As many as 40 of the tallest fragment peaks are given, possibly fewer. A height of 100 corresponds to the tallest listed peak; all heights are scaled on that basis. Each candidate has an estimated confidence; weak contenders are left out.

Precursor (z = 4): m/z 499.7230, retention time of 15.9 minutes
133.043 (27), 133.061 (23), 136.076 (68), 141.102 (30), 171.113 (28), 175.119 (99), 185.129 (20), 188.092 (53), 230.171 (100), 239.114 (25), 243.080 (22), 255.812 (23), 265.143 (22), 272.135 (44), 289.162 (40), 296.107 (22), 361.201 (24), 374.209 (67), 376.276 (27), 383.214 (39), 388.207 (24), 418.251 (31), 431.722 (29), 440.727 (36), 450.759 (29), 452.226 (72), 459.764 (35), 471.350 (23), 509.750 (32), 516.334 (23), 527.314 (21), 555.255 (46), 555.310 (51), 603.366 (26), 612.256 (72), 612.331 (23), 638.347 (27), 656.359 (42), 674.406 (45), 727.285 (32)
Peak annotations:
175.119 y1 +R
289.162 y2 +N
452.226 y3 +Y
612.256 y4 +C[Carbamidomethyl]
727.285 y5 +D
418.251 b2 +[TMT6plex]-ST
555.310 b3 +H
656.359 b4 +T
265.143 b5(3+) +H
440.727 b6(2+) +S
272.135 y2-NH3
638.347 b4-H2O
388.207 b5-H2O(2+)
431.722 b6-H2O(2+)
555.255 b8-H2O(2+)
527.314 a3
239.114 int. TH
133.043 imm. C(cam)
136.076 imm. Y
230.171 intact tag
Best candidate: [TMT6plex]-STHTHSC[Carbamidomethyl]SAADC[Carbamidomethyl]YNR (prob. 99%)
Modified residues: a TMT 6/10/11-plex tag on the N-terminus, carbamidomethylation on C7 and carbamidomethylation on C12
Elemental formula: C76[13C]4H123N26[15N]O29S2
Bonds covered: 10 of 14
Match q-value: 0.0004
Order not shown by the fragments: S1-T2, C7-A10

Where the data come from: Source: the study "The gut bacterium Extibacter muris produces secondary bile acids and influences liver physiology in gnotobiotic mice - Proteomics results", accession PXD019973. The sample analysed here came from Mus musculus. Sample details: material: liver. Digestion was done with trypsin. Acquisition was done on Q Exactive HF.